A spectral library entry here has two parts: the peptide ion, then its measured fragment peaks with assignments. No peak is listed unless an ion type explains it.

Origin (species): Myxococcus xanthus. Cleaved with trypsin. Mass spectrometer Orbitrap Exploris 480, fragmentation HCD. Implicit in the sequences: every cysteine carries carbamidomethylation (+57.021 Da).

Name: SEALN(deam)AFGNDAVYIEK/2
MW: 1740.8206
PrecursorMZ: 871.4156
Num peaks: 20
258.15 8 y2-H2O+
270.11 6 b3-H2O+
276.16 11 y2+
288.12 100 b3+
300.16 6 int ALN(deam)
371.19 8 int ALN(deam)A
373.21 9 a4+
383.19 8 b4-H2O+
389.24 7 y3+
401.20 10 b4+
552.30 30 y4+
587.27 7 b6+
722.41 9 y6+
727.86 15 y13++
837.44 7 y7+
1008.50 41 y9+
1155.57 67 y10+
1226.61 13 y11+
1341.63 73 y12+
1454.72 7 y13+
Estimated probability: 0.99

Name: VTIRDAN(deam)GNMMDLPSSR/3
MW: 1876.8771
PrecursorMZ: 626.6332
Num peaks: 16
349.18 11 y3+
429.21 9 y4-NH3+
446.24 100 y4+
471.74 18 b9++
537.25 11 b10++
559.32 55 y5+
656.37 10 b6+
674.35 95 y6+
771.40 16 b7+
805.39 43 y7+
828.43 21 b8+
839.39 8 y15++
942.46 63 b9+
1073.50 27 b10+
1302.55 6 b12-NH3+
1319.58 14 b12+
Estimated probability: 0.95